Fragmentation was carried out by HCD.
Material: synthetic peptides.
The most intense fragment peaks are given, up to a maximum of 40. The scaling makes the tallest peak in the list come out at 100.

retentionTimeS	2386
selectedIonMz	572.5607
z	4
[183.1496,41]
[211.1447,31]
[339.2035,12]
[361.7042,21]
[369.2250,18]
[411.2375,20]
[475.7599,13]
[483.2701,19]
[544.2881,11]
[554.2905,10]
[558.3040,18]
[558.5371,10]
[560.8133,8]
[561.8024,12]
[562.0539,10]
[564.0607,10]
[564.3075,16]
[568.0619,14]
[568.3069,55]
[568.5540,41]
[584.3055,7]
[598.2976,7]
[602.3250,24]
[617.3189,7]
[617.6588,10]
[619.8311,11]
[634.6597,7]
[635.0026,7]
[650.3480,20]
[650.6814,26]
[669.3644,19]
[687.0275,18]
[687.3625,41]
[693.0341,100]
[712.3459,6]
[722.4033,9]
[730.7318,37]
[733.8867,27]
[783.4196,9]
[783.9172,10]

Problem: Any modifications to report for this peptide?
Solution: No reportable modification.

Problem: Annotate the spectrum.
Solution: y3 +PPR 369.2250, y4 +N 483.2701, y5 +D 598.2976, y6 +N 712.3459, y10^2 584.3055, y11^2 +A 619.8311, y12^2 +V 669.3644, y13^2 +E 733.8867, y14^2 +V 783.4196, y15^3 +H 568.3069, y16^3 +F 617.3189, y17^3 +V 650.3480, y18^3 +Q 693.0341, y19^3 +L 730.7318, b2 +PL 211.1447, b3 +Q 339.2035, b6 +VFH 722.4033, b6^2 361.7042, b7^2 +V 411.2375, b8^2 +E 475.7599, b10^2 +VA 560.8133, b16^3 602.3250, a2 183.1496, precursor-H2O^4 568.0619, y16^3 iso1 617.6588, y17^3 iso1 650.6814, y14^2 iso1 783.9172

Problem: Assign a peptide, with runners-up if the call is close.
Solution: PLQVFHVEVAVKDINDNPPR (confident, 99%)